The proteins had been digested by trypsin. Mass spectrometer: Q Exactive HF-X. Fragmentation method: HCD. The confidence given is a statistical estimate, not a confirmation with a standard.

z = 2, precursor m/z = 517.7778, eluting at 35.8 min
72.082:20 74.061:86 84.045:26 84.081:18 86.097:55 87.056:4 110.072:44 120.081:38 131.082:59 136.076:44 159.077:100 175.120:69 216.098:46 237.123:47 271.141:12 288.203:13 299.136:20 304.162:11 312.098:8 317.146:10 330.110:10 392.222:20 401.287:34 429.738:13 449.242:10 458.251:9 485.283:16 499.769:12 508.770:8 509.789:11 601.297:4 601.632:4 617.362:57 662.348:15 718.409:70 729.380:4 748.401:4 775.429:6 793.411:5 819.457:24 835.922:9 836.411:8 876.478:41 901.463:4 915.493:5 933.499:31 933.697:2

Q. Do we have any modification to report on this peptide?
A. Nope.

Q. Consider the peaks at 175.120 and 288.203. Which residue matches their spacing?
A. Gap: 113.083 | Match: leucine or isoleucine (L/I) | Residue mass: 113.084

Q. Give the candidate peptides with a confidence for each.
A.
- TGGTTTDLLR - 99%

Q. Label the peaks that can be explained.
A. 74.06 (a1), 86.10 (Imm-L/I), 131.08 (a2), 159.08 (b2), 175.12 (y1), 216.10 (b3), 288.20 (y2), 299.14 (b4-H2O), 317.15 (b4), 401.29 (y3), 429.74 (y8-H2O²⁺), 458.25 (y9-H2O²⁺), 508.77 (prec-H2O²⁺), 617.36 (y5), 718.41 (y6), 819.46 (y7), 876.48 (y8), 915.49 (y9-H2O), 933.50 (y9)